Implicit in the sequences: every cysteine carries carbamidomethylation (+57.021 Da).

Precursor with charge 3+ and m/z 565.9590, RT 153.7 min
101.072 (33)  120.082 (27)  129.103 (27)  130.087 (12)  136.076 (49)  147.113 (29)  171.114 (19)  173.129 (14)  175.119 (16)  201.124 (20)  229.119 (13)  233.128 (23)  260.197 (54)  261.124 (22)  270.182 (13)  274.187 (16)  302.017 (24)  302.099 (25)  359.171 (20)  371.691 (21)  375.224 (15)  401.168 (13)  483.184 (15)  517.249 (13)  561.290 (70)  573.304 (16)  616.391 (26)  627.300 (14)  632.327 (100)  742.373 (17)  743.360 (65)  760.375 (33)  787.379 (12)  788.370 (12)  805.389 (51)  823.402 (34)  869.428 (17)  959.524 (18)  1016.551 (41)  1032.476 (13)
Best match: LPFNTYSIQAGEDLK [0.99]
PTMs: none
Molecular formula: C77H118N18O25
Precursor error: +2.1 ppm
Bonds covered: 8 of 14
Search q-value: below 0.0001
Source protein: Titin (TTN, Q8WZ42)
Species: Homo sapiens
Annotated peaks: {"147.113": "y1", "260.197": "y2", "375.224": "y3", "561.290": "y5", "632.327": "y6", "743.360": "y13^2", "573.304": "b5", "823.402": "b7", "129.103": "y1-H2O", "130.087": "y1-NH3", "742.373": "y7-H2O", "371.691": "y7-H2O^2", "805.389": "b7-H2O", "173.129": "SI-CO internal", "201.124": "SI internal", "229.119": "DL internal", "302.099": "GED internal", "359.171": "PFN internal", "101.072": "Q immonium", "120.082": "F immonium", "136.076": "Y immonium"}

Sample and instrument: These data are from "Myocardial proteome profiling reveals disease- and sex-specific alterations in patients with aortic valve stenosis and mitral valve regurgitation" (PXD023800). organism=Homo sapiens. Sample details: run type: pooled QC; method: Q Exactive HF-X, label-free data-dependent acquisition, unfractionated. Digestion enzyme: trypsin. The technique used to fragment the peptides was HCD.